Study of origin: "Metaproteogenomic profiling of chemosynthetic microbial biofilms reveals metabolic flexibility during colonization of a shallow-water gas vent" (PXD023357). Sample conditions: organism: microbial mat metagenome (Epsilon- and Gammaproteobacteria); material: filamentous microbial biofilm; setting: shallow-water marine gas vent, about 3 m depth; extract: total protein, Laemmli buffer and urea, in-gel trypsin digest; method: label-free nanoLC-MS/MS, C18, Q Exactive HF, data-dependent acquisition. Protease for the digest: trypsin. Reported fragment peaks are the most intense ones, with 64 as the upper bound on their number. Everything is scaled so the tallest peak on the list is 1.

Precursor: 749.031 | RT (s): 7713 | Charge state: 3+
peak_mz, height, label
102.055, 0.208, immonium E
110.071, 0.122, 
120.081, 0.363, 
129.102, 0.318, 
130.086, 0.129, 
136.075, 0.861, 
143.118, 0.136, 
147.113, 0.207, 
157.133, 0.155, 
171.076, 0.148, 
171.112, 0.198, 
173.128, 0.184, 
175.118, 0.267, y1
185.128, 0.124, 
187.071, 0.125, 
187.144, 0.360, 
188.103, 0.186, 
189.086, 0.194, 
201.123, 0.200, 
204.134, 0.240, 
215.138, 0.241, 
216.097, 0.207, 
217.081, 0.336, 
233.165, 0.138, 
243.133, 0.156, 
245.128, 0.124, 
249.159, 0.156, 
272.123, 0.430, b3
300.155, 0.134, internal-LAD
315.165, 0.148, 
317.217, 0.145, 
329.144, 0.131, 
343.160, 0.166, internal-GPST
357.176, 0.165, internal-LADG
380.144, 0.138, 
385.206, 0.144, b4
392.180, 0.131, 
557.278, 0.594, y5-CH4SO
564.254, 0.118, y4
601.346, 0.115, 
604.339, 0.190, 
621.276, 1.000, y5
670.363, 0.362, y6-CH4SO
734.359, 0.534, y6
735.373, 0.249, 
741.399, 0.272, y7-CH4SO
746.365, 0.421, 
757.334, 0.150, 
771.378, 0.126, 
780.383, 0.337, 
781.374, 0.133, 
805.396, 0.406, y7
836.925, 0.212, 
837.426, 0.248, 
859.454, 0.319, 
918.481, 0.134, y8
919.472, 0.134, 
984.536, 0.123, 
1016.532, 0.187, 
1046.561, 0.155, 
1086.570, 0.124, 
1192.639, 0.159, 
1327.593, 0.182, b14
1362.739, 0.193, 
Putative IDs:
1. GDVLADGPSTDLGELAIGQNM[+15.9949]R (tentative)
2. GDVLADGPSTDLGELALGQNM[+15.9949]R (tentative)
Neutral mass: 2244.071 Da